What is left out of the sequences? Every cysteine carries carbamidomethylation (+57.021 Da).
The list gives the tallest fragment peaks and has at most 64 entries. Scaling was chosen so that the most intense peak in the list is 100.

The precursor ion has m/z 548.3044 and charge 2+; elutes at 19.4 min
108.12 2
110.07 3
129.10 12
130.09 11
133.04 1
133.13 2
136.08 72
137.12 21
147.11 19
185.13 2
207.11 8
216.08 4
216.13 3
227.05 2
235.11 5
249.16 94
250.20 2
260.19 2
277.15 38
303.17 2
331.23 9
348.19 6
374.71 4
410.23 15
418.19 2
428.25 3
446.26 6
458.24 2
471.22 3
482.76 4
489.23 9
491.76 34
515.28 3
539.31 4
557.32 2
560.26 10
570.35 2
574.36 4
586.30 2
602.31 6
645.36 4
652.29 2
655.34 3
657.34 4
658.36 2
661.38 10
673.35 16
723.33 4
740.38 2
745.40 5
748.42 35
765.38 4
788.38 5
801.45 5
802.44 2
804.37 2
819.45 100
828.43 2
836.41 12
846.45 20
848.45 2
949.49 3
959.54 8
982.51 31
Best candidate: IYASSKDAIK, probability 99%
Mods: none
Precursor error: -2.7 ppm
Explained intensity: 77%
Bonds covered: 9 of 9
Observed mass: 1094.594 Da
Order taken from the database: none
Annotated peaks:
- y1, 147.11
- y2, 260.19
- y3, 331.23
- y4, 446.26
- y5, 574.36
- y6, 661.38
- y7, 748.42
- y7++, 374.71
- y8, 819.45
- y8++, 410.23
- y9, 982.51
- y9++, 491.76
- b2, 277.15
- b3, 348.19
- b7, 765.38
- b8, 836.41
- b9, 949.49
- y1-H2O, 129.10
- y1-NH3, 130.09
- y4-H2O, 428.25
- y5-NH3, 557.32
- y8-H2O, 801.45
- y9-H2O++, 482.76
- a2, 249.16
- int AI, 185.13
- int YA-CO, 207.11
- int SK, 216.13
- int YA, 235.11
- int SSK, 303.17
- int SSKD, 418.19
- imm(Y), 136.08

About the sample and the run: Source species: Homo sapiens. Conditions of this sample: extract: whole proteome; method: triplex SILAC (light/medium/heavy), basic reversed-phase fractionation, Q Exactive; silac mix: light lenalidomide 1 uM, medium lenalidomide 10 uM, heavy DMSO; fraction: 19. MS2 fragmentation method: HCD.